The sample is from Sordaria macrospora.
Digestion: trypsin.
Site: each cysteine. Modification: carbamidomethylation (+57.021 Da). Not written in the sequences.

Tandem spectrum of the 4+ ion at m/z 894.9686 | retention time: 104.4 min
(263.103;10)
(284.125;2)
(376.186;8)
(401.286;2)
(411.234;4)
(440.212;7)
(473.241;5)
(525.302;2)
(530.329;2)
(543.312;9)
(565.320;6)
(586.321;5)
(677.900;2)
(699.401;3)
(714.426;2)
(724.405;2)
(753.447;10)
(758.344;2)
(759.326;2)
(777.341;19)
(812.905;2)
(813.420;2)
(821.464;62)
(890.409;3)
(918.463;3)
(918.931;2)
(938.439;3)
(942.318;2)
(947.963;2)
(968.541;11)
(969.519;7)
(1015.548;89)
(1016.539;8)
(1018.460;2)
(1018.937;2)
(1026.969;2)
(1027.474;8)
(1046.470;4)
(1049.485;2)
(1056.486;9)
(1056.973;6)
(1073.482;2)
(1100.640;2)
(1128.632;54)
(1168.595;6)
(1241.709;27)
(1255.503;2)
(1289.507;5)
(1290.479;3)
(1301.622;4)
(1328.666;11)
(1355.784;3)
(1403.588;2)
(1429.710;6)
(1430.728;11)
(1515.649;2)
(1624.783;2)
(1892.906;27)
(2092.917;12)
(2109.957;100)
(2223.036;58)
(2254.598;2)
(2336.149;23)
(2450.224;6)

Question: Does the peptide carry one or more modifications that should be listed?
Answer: No, there is none to report.

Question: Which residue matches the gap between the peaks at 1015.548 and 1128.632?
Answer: With a residue mass of 113.084, leucine or isoleucine (L/I) matches the gap of 113.084.

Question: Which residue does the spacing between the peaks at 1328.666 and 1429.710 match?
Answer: Peak-to-peak difference 101.044; matches threonine (T), residue mass 101.048.

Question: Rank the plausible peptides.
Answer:
1. DSVKLPIFDLLLLGCGPDGHTCSLFPGHELLR | almost certain

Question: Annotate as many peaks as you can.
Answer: 2109.957 y19; 1015.548 b9; 821.464 y7; 2223.036 y20; 1128.632 b10; 1241.709 b11; 1892.906 y17; 2336.149 y21; 2092.917 y19-NH3; 968.541 y8; 1328.666 y11; 263.103 internal FD; 753.447 b7; 543.312 b5; 376.186 internal IFD; 1429.710 y12; 586.321 internal PIFDL; 473.241 internal PIFD; 411.234 y7(2+); 1046.470 y19-H2O(2+); 938.439 y17-NH3(2+); 401.286 y3; 1100.640 a10; 525.302 b5-H2O; 530.329 y4; 724.405 y6; 1026.969 y18(2+); 284.125 b3-H2O; 677.900 b12(2+); 1018.460 y18-NH3(2+)

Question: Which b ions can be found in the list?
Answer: b5, b7, b9, b10, b11 and b12.